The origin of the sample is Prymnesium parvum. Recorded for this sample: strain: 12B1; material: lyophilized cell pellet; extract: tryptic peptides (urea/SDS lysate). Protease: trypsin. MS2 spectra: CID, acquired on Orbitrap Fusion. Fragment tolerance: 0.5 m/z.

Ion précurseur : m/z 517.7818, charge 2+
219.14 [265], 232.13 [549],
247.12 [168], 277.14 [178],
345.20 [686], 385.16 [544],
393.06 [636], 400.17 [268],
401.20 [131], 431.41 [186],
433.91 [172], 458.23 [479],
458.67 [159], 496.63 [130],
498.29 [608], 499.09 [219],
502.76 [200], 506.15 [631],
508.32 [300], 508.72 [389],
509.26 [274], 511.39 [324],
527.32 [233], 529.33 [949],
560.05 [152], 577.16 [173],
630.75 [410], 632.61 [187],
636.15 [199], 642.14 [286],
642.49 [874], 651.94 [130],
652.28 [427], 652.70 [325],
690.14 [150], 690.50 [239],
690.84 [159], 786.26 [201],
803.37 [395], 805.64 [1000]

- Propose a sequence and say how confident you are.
  NDYLALLGR (prob. 99%)

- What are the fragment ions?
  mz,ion
232.13,y2
345.20,y3
458.23,y4
529.33,y5
642.49,y6
805.64,y7
393.06,b3
506.15,b4
577.16,b5
690.50,b6
803.37,b7
786.26,b7-NH3
508.72,p-H2O^2